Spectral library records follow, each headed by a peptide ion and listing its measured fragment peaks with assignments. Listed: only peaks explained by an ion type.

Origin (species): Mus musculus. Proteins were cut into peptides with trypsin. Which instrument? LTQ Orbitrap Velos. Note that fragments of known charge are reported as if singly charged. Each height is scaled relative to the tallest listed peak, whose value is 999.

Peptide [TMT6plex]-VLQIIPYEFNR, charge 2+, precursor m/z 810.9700
112.088   61 "immonium R-NH3"
120.082   116 "immonium F"
158.091   45 "y1-NH3"
175.120   356 "y1"
230.172   984 "whole tag"
233.131   84 "PY-CO internal"
242.152   139 "LQ internal"
261.125   138 "PY internal"
272.138   106 "y2-NH3"
301.247   573 "a1"
329.242   647 "b1"
355.236   92 "LQI internal"
390.170   189 "PYE internal"
414.328   56 "a2"
419.212   78 "y3-NH3"
436.233   209 "y3"
442.326   417 "b2"
542.387   102 "a3"
570.386   865 "b3"
655.480   74 "a4"
683.471   717 "b4"
796.557   683 "b5"
808.371   276 "y6-NH3"
825.395   717 "y6"
938.483   245 "y7"
1051.572   255 "y8"
1179.631   373 "y9"
1292.714   718 "y10"
1620.947   999 "precursor"
Confidence: near certain

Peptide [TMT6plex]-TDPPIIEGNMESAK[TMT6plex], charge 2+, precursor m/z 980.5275
183.149   28 "PI-CO internal"
195.113   17 "PP internal"
211.144   25 "PI internal"
213.089   13 "DP internal"
230.170   286 "whole tag"
303.224   49 "a1"
308.197   41 "PPI internal"
310.139   14 "DPP internal"
331.219   106 "b1"
376.276   108 "y1"
421.281   43 "PPII internal"
428.234   30 "b2-H2O"
446.246   999 "b2"
447.314   50 "y2"
534.345   114 "y3"
543.301   36 "b3"
550.323   27 "PPIIE internal"
640.351   11 "b4"
663.388   58 "y4"
725.440   28 "a5"
753.436   66 "b5"
794.428   39 "y5"
866.514   17 "b6"
965.493   126 "y7"
1094.533   99 "y8"
1166.631   13 "b9"
1207.626   47 "y9"
1417.749   90 "y11"
1496.799   11 "y12-H2O"
1514.810   385 "y12"
1960.047   62 "precursor"
Confidence: near certain

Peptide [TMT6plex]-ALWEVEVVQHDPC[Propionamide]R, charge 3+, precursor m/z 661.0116
102.055   298 "immonium E"
110.072   440 "immonium H"
446.220   933 "y3"
561.244   300 "y4"
698.312   510 "y5"
729.408   604 "b4"
768.411   596 "b11++"
826.361   590 "y6"
925.445   455 "y7"
957.522   999 "b6"
1252.626   271 "y10"
Confidence: near certain

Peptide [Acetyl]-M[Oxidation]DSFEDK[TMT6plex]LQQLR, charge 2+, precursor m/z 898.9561
101.071   90 "immonium Q"
120.081   191 "immonium F"
158.093   167 "y1-NH3"
175.119   815 "y1"
190.054   307 "b1"
230.171   999 "whole tag"
241.082   169 "b2-CH4SO"
271.178   158 "y2-NH3"
288.204   548 "y2"
305.081   103 "b2"
328.115   178 "b3-CH4SO"
374.102   63 "b3-H2O"
416.264   78 "y3"
544.321   86 "y4"
556.835   35 "y7-NH3++"
565.351   151 "y7++"
599.411   40 "K[TMT6plex]LQ internal"
657.408   126 "y5"
738.408   60 "y10-NH3++"
1014.664   635 "y6"
1076.521   110 "b7-CH4SO"
1129.692   114 "y7"
1189.594   89 "b8-CH4SO"
1258.745   100 "y8"
1317.665   67 "b9-CH4SO"
1492.839   474 "y10"
1607.863   125 "y11"
Confidence: near certain